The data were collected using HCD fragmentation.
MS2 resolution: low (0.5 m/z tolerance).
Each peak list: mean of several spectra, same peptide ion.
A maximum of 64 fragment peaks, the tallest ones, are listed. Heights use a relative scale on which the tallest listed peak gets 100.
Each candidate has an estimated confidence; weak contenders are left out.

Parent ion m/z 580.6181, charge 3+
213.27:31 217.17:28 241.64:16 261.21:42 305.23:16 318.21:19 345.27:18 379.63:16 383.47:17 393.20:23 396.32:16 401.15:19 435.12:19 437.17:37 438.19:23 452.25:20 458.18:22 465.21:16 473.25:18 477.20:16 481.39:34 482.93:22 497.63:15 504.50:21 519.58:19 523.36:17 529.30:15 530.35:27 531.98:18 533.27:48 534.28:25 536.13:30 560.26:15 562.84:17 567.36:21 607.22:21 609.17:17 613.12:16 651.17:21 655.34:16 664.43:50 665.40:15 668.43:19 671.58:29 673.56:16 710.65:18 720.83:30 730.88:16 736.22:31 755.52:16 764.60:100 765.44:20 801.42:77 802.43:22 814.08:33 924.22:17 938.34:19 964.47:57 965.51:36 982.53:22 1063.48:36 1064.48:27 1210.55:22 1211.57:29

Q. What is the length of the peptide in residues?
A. It contains 14 residues.

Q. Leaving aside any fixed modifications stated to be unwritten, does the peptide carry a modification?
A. No, there is none to report.

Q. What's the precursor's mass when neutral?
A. Taking the proton mass 1.00728 off the m/z and then multiplying by 3 gives 1738.832 Da.

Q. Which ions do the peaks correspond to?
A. y_12 2+ at 764.60; y_6 at 801.42; y_7 at 964.47; y_5 at 664.43; y_4 at 533.27; y_8 at 1063.48; y_7 iso1 at 965.51; y_13 2+ at 814.08; b_2 at 213.27; y_11 2+ at 736.22; y_10 2+ at 671.58; b_5 at 530.35; y_8 iso1 at 1064.48; y_7 2+ at 482.93; y_9 at 1210.55; y_6 iso1 at 802.43; y_5 iso1 at 665.40

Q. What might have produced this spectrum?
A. LVGEMFVYHMPFNR (confidence 0.99)